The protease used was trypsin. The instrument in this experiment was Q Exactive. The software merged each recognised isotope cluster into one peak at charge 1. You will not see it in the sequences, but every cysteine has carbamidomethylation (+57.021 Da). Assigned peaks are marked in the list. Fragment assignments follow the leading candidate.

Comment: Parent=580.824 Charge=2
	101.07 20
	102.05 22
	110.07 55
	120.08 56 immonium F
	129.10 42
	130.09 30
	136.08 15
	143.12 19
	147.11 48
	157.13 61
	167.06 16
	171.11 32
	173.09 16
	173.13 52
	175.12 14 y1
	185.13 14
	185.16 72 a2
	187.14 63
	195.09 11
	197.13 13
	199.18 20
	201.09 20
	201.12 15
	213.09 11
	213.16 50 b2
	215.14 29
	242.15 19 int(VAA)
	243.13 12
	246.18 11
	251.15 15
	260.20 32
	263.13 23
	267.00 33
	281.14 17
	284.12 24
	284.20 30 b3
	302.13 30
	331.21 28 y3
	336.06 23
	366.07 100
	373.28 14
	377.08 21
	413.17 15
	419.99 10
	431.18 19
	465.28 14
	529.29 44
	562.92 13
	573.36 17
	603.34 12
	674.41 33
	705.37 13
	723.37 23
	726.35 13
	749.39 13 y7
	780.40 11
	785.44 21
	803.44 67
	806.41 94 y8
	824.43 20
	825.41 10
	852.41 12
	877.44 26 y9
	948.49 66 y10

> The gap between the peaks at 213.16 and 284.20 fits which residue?
The difference is 71.04, which corresponds to alanine (A), residue mass 71.04.

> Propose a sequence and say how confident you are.
IVAAGGFVDVGR
ID confidence: 0.99

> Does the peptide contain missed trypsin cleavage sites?
No site was missed.